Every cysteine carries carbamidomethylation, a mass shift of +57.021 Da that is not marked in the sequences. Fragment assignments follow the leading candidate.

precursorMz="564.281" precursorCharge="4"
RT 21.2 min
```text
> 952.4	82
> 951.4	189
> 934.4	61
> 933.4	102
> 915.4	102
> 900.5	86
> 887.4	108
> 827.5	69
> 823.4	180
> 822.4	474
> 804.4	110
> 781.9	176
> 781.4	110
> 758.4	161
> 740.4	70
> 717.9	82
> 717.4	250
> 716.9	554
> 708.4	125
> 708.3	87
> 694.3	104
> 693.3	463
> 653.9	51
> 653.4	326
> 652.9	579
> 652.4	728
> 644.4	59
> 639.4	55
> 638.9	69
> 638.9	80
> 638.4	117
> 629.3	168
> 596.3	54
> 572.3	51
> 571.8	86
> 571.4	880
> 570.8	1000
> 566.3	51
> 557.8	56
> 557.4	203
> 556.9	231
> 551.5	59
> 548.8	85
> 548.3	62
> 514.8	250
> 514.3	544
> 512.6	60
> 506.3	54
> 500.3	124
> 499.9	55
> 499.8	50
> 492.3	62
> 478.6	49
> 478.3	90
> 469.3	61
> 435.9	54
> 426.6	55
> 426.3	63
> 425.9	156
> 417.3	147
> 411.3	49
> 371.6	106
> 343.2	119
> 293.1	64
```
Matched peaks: 417.3 = y3 | 693.3 = y5 | 822.4 = y6 | 951.4 = y7 | 514.3 = b10^2 | 570.8 = b11^2 | 652.4 = b12^2 | 716.9 = b13^2 | 781.4 = b14^2 | 804.4 = y6-H2O | 343.2 = a4 or b10^3 | 933.4 = y7-H2O or y15-H2O^2 | 694.3 = y5+i | 823.4 = y6+i | 952.4 = y7+i
Suggested sequence: KGQGKSRLGDLYEEEM(+15.99)REL - 99%
Mods: oxidation on M16
Monoisotopic mass: 2253.1059 Da
Explained intensity: 45%
Bonds covered: 6 of 18
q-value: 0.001
Protein match: Vimentin (VIM, P08670)
Protein positions: 139-157
Species: Homo sapiens
Observed mass: 2253.095 Da
Residues whose order the peaks leave open: K1-D10, E15-M16, R17-L19

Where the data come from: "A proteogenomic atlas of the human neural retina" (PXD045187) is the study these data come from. Organism(s): Homo sapiens. Proteins were subjected to digestion with chymotrypsin. Source instrument: timsTOF Pro 2. Fragment m/z values are accurate only to about 0.5.